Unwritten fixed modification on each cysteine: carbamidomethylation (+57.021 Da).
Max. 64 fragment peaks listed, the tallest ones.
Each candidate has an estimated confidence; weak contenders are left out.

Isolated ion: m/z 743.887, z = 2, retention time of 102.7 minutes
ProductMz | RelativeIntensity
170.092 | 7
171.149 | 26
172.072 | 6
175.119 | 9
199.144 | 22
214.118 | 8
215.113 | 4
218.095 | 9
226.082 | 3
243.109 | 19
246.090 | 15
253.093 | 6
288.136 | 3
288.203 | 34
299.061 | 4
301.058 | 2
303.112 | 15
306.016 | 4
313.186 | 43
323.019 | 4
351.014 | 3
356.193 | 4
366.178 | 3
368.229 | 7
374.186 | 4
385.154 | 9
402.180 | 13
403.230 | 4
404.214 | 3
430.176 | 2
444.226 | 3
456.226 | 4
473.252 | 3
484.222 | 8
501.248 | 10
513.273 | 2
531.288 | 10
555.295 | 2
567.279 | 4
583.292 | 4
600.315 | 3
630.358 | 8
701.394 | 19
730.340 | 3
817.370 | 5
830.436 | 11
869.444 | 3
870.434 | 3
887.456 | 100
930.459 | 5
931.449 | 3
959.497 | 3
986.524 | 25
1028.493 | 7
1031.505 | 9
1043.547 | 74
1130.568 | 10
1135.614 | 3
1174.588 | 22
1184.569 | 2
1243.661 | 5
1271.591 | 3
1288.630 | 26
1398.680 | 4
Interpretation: VVNMGVGEAVQDIR [99%]
Elemental formula: C62H107N19O21S
Calculated mass: 1485.7610 Da
Bonds covered: 12 of 13
Protein: Large ribosomal subunit protein uL5 (rplE, O67568)
Organism: Aquifex aeolicus
Order not fixed by the main ion series: none
Marked peaks:
175.119: y1
288.203: y2
403.230: y3
531.288: y4
630.358: y5
701.394: y6
830.436: y7
887.456: y8
986.524: y9
1043.547: y10
1174.588: y11
1288.630: y12
199.144: b2
313.186: b3
444.226: b4
501.248: b5
600.315: b6
513.273: y4-H2O
869.444: y8-H2O
870.434: y8-NH3
484.222: b5-NH3
583.292: b6-NH3
171.149: a2
473.252: a5
214.118: int. VN
218.095: int. NM-CO
246.090: int. NM
288.136: int. MGV
303.112: int. NMG
402.180: int. VNMG

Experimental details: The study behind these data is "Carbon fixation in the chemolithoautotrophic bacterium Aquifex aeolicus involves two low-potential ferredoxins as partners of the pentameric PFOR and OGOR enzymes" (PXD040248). This sample is of Aquifex aeolicus origin. Sample details: strain: VF5; material: cells; medium: SME mineral medium with thiosulfate under H2/CO2; time: late exponential phase; extract: total protein extract (5% SDS), S-Trap digestion. Enzyme: trypsin. Spectra from Q Exactive, fragmentation method HCD.